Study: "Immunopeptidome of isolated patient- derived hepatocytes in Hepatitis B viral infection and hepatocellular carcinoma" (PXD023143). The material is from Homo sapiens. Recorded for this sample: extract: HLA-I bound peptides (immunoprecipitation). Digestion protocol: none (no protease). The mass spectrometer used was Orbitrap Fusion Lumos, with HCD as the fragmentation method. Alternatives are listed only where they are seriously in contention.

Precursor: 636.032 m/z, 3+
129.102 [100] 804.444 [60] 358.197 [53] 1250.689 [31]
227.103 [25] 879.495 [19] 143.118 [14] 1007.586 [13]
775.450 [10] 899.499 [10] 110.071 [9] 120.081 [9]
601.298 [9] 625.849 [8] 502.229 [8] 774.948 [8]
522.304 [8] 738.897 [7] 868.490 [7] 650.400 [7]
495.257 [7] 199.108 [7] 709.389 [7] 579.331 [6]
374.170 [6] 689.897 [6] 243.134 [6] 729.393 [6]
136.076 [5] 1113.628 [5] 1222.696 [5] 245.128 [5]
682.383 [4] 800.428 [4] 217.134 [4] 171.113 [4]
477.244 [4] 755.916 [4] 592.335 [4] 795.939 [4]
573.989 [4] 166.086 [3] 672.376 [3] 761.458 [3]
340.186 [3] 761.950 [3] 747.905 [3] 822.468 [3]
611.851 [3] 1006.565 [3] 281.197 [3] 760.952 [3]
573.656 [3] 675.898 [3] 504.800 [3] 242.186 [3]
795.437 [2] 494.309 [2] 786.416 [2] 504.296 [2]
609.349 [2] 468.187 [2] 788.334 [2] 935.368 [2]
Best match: GLKPFEQVKGITLHPEL
Estimated confidence: almost certain, 99%
Other candidates: n/a
Mods: none; Molecular formula: C89H144N22O24; Calculated mass: 1905.0724 Da; Backbone bonds with an ion: 12 of 16; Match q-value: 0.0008; Protein: Long-chain-fatty-acid--CoA ligase 1 (ACSL1, P33121); Residues: 646-662; Taxon: Homo sapiens; Residues whose order the peaks leave open: G1-L2, T12-L13, P15-L17
Ion assignments:
mz,ion
358.197,y3
495.257,y4
709.389,y6
822.468,y7
879.495,y8
1007.586,y9
504.296,y9^2
682.383,y12^2
755.916,y13^2
804.444,y14^2
868.490,y15^2
579.331,y15^3
171.113,b2
672.376,b6
800.428,b7
899.499,b8
774.948,b14^2
243.134,y2-H2O
340.186,y3-H2O
477.244,y4-H2O
609.349,y11-NH3^2
795.437,y14-H2O^2
281.197,b3-H2O
143.118,a2
199.108,PE-CO internal
217.134,PF-CO internal
227.103,PE internal
242.186,LK internal
245.128,PF internal
374.170,PFE internal
502.229,PFEQ internal
601.298,PFEQV internal
729.393,PFEQVK internal
110.071,imm(H)
120.081,imm(F)
504.800,y9^2 13C
775.450,b14^2 13C
795.939,y14-H2O^2 13C